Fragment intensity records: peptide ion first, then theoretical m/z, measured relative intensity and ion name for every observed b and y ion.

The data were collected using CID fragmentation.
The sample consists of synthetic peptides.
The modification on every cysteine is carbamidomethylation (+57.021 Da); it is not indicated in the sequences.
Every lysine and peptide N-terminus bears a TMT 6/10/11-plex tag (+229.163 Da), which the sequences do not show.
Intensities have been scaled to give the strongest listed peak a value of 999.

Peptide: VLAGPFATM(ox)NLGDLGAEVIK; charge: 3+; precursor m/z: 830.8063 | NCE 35
329.239:123 (b1)
376.276:860 (y1)
423.268:15 (y6²⁺)
442.323:123 (b2)
489.360:999 (y2)
513.360:215 (b3)
537.324:31 (y8²⁺)
565.835:31 (y9²⁺)
570.381:77 (b4)
588.428:384 (y3)
622.377:46 (y10²⁺)
667.434:46 (b5)
679.398:77 (y11²⁺)
717.471:446 (y4)
752.916:31 (y12²⁺)
788.508:215 (y5)
803.440:200 (y13²⁺)
814.502:307 (b6)
845.529:492 (y6)
885.540:184 (b7)
912.492:15 (y15²⁺)
958.613:92 (y7)
961.019:61 (y16²⁺)
986.587:46 (b8)
989.529:31 (y17²⁺)
1025.048:46 (y18²⁺)
1073.640:92 (y8)
1081.590:46 (y19²⁺)
1130.662:169 (y9)
1133.623:77 (b9)
1243.746:15 (y10)
1247.666:31 (b10)
1360.750:77 (b11)
1417.771:15 (b12)
1504.824:31 (y12)
1532.798:31 (b13)
1645.882:61 (b14)

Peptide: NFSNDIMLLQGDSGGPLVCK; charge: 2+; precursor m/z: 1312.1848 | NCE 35
376.276:30 (y1)
491.282:50 (b2)
536.306:270 (y2)
578.314:40 (b3)
635.375:110 (y3)
673.850:10 (y11²⁺)
692.357:80 (b4)
748.459:20 (y4)
807.383:829 (b5)
845.512:180 (y5)
902.533:150 (y6)
920.468:350 (b6)
959.555:150 (y7)
1023.532:30 (y17²⁺)
1046.587:999 (y8)
1051.508:470 (b7)
1140.582:20 (y19²⁺)
1161.614:140 (y9)
1164.592:579 (b8)
1218.635:549 (y10)
1277.676:480 (b9)
1346.694:220 (y11)
1405.735:300 (b10)
1459.778:360 (y12)
1462.756:60 (b11)
1572.862:210 (y13)
1577.783:519 (b12)
1664.815:70 (b13)
1703.902:260 (y14)
1721.837:30 (b14)
1778.858:80 (b15)
1816.986:250 (y15)
1932.013:30 (y16)
1988.995:50 (b17)

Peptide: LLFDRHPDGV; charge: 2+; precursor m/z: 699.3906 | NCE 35
343.254:60 (b1)
387.187:60 (y4)
437.771:30 (b5²⁺)
456.338:50 (b2)
506.301:100 (b6²⁺)
524.246:20 (y5)
554.827:20 (b7²⁺)
603.407:130 (b3)
612.340:999 (b8²⁺)
640.851:220 (b9²⁺)
680.347:200 (y6)
718.434:220 (b4)
795.374:20 (y7)
874.535:80 (b5)
942.443:50 (y8)
1011.594:50 (b6)
1055.527:90 (y9)
1223.673:10 (b8)

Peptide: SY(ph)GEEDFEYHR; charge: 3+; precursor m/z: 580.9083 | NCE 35
175.119:110 (y1)
238.124:80 (y3²⁺)
302.646:30 (y4²⁺)
312.178:250 (y2)
317.202:30 (b1)
376.180:839 (y5²⁺)
433.693:470 (y6²⁺)
475.241:999 (y3)
498.215:200 (y7²⁺)
560.232:350 (b2)
562.736:140 (y8²⁺)
604.284:799 (y4)
617.253:310 (b3)
746.296:839 (b4)
751.352:420 (y5)
783.803:330 (b10²⁺)
866.379:330 (y6)
875.339:420 (b5)
990.365:859 (b6)
995.422:40 (y7)
1137.434:70 (b7)
1266.476:100 (b8)
1429.540:60 (b9)

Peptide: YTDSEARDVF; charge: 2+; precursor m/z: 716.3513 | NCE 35
393.234:340 (b1)
412.201:10 (y7²⁺)
469.714:10 (y8²⁺)
494.281:120 (b2)
520.238:40 (y9²⁺)
526.764:180 (b7²⁺)
536.283:240 (y4)
584.278:999 (b8²⁺)
607.320:699 (y5)
609.308:979 (b3)
633.812:729 (b9²⁺)
696.340:100 (b4)
736.362:20 (y6)
823.394:879 (y7)
825.383:649 (b5)
896.420:100 (b6)
938.421:60 (y8)
1039.469:160 (y9)

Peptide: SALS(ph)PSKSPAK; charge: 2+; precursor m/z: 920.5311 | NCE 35
317.202:50 (b1)
376.276:140 (y1)
388.239:100 (b2)
447.313:30 (y2)
494.831:20 (y5²⁺)
501.323:100 (b3)
538.347:10 (y6²⁺)
544.366:260 (y3)
586.874:70 (y7²⁺)
605.336:20 (b7²⁺)
631.398:280 (y4)
648.852:10 (b8²⁺)
668.322:20 (b4)
670.373:20 (y8²⁺)
726.915:20 (y9²⁺)
732.897:130 (b10²⁺)
762.434:30 (y10²⁺)
765.375:10 (b5)
852.407:50 (b6)
988.656:110 (y5)
1075.688:30 (y6)
1172.740:999 (y7)
1209.664:100 (b7)
1296.697:30 (b8)
1339.739:30 (y8)
1464.786:30 (b10)
1523.860:10 (y10)

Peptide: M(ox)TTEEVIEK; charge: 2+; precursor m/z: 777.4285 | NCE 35
359.239:20 (y4²⁺)
376.276:999 (y1)
377.206:380 (b1)
478.253:140 (b2)
505.318:799 (y2)
579.301:90 (b3)
618.402:739 (y3)
708.344:280 (b4)
717.471:659 (y4)
837.386:490 (b5)
846.513:529 (y5)
936.455:480 (b6)
975.556:340 (y6)
1049.539:420 (b7)
1076.604:380 (y7)
1177.651:649 (y8)
1178.581:849 (b8)

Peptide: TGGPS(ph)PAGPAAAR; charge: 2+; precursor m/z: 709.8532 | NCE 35
246.156:90 (y2)
271.656:20 (y6²⁺)
307.174:30 (y7²⁺)
317.193:120 (y3)
331.218:300 (b1)
355.701:30 (y8²⁺)
388.230:200 (y4)
445.261:390 (b3)
485.283:509 (y5)
487.726:160 (y10²⁺)
542.314:799 (b4)
544.748:110 (y12²⁺)
613.342:270 (y7)
709.312:20 (b5)
710.394:20 (y8)
806.365:30 (b6)
877.402:999 (b7)
934.423:330 (b8)
974.445:170 (y10)
1031.476:340 (b9)
1088.488:140 (y12)
1102.513:70 (b10)
1173.550:100 (b11)
1244.587:250 (b12)

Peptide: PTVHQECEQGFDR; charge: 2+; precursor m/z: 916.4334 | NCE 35
290.146:10 (y2)
327.223:20 (b1)
376.172:40 (y6²⁺)
428.271:300 (b2)
456.187:10 (y7²⁺)
461.253:40 (b6²⁺)
494.236:100 (y4)
520.709:20 (y8²⁺)
527.339:460 (b3)
541.269:40 (b7²⁺)
584.738:20 (y9²⁺)
605.790:220 (b8²⁺)
622.294:300 (y5)
653.267:40 (y10²⁺)
664.398:370 (b4)
669.819:80 (b9²⁺)
698.330:180 (b10²⁺)
702.802:30 (y11²⁺)
751.337:130 (y6)
771.864:60 (b11²⁺)
792.457:450 (b5)
829.378:210 (b12²⁺)
921.499:90 (b6)
1040.410:330 (y8)
1081.530:110 (b7)
1168.469:300 (y9)
1210.572:430 (b8)
1305.528:999 (y10)
1338.631:120 (b9)
1395.652:20 (b10)
1404.596:190 (y11)
1505.644:80 (y12)
1542.721:40 (b11)
1657.748:559 (b12)

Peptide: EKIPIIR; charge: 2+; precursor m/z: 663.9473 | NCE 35
288.203:50 (y2)
306.216:20 (y5²⁺)
359.213:200 (b1)
401.287:110 (y3)
463.807:30 (b4²⁺)
484.845:789 (y6²⁺)
498.340:380 (y4)
520.349:999 (b5²⁺)
576.891:769 (b6²⁺)
611.424:200 (y5)
716.471:300 (b2)
829.555:490 (b3)
926.608:10 (b4)
968.682:220 (y6)
1039.692:230 (b5)
1152.776:699 (b6)

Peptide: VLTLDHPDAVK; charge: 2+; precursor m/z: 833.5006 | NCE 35
329.239:70 (b1)
376.276:250 (y1)
442.323:80 (b2)
475.344:60 (y2)
505.777:20 (y7²⁺)
543.370:110 (b3)
546.381:460 (y3)
560.814:20 (b8²⁺)
596.332:30 (b9²⁺)
645.866:30 (b10²⁺)
656.454:90 (b4)
661.408:130 (y4)
669.385:70 (y10²⁺)
758.461:500 (y5)
771.481:999 (b5)
895.520:589 (y6)
908.540:320 (b6)
1010.547:150 (y7)
1120.620:280 (b8)
1123.631:70 (y8)
1191.657:50 (b9)
1224.679:90 (y9)
1290.725:150 (b10)
1337.763:90 (y10)

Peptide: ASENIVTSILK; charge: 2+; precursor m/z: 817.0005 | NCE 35
301.207:160 (b1)
376.276:639 (y1)
388.239:140 (b2)
489.360:729 (y2)
517.282:350 (b3)
602.444:260 (y3)
631.325:829 (b4)
689.476:490 (y4)
744.409:999 (b5)
790.524:909 (y5)
843.477:649 (b6)
889.592:919 (y6)
944.525:330 (b7)
1002.676:220 (y7)
1031.557:200 (b8)
1116.719:430 (y8)
1144.641:170 (b9)
1245.762:110 (y9)
1257.725:380 (b10)
1332.794:250 (y10)